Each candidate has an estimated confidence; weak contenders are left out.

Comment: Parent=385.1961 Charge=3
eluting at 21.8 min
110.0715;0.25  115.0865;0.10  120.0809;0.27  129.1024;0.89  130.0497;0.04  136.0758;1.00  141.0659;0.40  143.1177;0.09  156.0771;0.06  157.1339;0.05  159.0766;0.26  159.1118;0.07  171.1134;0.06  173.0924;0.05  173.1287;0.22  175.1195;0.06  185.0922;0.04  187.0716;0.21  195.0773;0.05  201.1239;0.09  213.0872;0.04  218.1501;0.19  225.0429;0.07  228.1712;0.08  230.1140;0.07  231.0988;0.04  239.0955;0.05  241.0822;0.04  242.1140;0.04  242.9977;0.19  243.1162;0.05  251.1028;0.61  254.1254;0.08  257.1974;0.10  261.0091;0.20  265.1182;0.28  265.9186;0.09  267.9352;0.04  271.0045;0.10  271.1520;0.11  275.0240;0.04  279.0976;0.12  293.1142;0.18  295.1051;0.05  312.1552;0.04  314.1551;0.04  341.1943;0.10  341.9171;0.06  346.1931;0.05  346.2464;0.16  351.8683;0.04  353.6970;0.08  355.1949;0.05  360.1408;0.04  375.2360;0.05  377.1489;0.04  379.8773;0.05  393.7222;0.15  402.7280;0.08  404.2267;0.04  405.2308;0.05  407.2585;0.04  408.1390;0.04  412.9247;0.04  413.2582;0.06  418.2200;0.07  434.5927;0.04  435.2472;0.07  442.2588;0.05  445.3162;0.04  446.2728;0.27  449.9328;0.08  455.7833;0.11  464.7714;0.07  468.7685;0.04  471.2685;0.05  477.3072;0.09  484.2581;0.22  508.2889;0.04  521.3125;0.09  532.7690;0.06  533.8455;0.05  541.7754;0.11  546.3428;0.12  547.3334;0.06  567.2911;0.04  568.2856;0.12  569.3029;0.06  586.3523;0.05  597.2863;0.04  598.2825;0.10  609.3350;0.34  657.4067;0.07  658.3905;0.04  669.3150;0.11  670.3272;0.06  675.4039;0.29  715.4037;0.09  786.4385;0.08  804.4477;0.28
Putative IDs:
- ADYEETVKKA (99%)
Modified residues: none
Theoretical neutral mass: 1152.5663 Da
Precursor mass error: +0.2 ppm
Share of listed intensity explained: 28%
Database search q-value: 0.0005
Protein match: Alpha-aminoadipic semialdehyde dehydrogenase (ALDH7A1, P49419)
Taxon: Homo sapiens
Measured neutral mass: 1152.566 Da
What each peak is: imm. Y 136.0758, a2 159.0766, b2 187.0716, y2-NH3 201.1239, y2 218.1501, y3 346.2464, int EET 360.1408, y7-H2O^2 393.7222, y7^2 402.7280, int DYE 408.1390, y4 445.3162, y8^2 484.2581, b9^2 532.7690, y9^2 541.7754, y6 675.4039, y7-H2O 786.4385, y7 804.4477

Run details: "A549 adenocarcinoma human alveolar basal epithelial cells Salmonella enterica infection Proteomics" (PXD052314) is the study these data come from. Species listed for the study: Escherichia coli and Homo sapiens. Conditions of this sample: strain: A549; material: cells. These are peptides measured without any protease digest. Fragmentation: HCD; instrument: Orbitrap Exploris 480.